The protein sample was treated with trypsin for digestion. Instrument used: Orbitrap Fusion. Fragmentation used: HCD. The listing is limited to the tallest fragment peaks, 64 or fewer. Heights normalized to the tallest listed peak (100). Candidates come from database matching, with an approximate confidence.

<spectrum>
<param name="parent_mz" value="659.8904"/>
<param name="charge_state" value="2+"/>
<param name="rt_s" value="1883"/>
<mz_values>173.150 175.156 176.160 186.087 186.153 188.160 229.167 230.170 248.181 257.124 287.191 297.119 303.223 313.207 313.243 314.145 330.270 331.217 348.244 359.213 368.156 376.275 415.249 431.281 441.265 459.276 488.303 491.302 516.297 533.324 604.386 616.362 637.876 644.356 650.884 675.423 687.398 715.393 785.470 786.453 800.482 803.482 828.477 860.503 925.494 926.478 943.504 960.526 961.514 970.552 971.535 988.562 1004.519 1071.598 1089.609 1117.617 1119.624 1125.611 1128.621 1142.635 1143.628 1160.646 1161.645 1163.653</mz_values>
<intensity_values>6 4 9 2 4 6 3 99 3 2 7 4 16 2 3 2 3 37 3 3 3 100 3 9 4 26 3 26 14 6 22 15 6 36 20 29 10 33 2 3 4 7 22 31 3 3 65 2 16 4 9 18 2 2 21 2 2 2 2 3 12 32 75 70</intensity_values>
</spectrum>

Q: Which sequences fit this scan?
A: (tmt)-TQGQALDK(tmt), probability 0.99

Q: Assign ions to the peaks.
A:
y1: 376.275
tag ion: 230.170
b7: 943.504
b1: 331.217
b4: 644.356
b5: 715.393
y6: 860.503
y4: 675.423
y2: 491.302
b2: 459.276
y3: 604.386
b6: 828.477
parent-H2O 2+: 650.884
y7: 988.562
a1: 303.223
a4: 616.362
b3: 516.297
a5: 687.398
y7-NH3: 971.535
a2: 431.281
y5: 803.482
b2-H2O: 441.265
a6: 800.482
y7-H2O: 970.552
y5-NH3: 786.453
b7-NH3: 926.478
a3: 488.303
b7-H2O: 925.494
internal GQA: 257.124
y5-H2O: 785.470
internal QG: 186.087
internal QGQ: 314.145